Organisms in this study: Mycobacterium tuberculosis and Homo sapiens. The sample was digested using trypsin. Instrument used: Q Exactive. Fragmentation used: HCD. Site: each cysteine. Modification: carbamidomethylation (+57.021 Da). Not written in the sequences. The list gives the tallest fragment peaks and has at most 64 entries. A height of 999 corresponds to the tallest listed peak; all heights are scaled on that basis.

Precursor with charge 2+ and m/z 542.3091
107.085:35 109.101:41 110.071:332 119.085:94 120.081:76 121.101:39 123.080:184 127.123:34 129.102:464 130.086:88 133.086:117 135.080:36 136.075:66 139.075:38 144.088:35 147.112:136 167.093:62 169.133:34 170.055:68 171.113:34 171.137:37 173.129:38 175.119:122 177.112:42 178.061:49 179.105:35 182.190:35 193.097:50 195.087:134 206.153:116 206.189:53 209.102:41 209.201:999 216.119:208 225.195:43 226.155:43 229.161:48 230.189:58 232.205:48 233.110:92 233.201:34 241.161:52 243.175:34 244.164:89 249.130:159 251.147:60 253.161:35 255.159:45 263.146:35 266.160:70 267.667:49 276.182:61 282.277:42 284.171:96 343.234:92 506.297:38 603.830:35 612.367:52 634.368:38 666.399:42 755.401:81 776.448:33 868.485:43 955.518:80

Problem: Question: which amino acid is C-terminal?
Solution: Lysine, symbol K.

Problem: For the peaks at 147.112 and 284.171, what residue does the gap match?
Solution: A residue mass of 137.059, that of histidine (H), matches the observed gap of 137.059.

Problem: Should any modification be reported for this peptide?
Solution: No modification to report.

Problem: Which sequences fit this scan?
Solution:
1) KSISAALEHK 99%

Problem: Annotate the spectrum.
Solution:
147.112  y1 +K
284.171  y2 +H
755.401  y7
868.485  y8 +I
955.518  y9 +S
129.102  y1-H2O
130.086  y1-NH3
266.160  y2-H2O
110.071  imm(H)

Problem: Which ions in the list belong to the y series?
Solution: y1, y2, y7, y8 and y9.

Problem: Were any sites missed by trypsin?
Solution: 1 altogether: after K1.

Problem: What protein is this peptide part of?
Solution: Apolipoprotein B-100 (APOB, P04114, Homo sapiens), residues 1958 to 1967.

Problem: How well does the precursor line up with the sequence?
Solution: m/z (calc) = 542.3115; error = -4.4 ppm.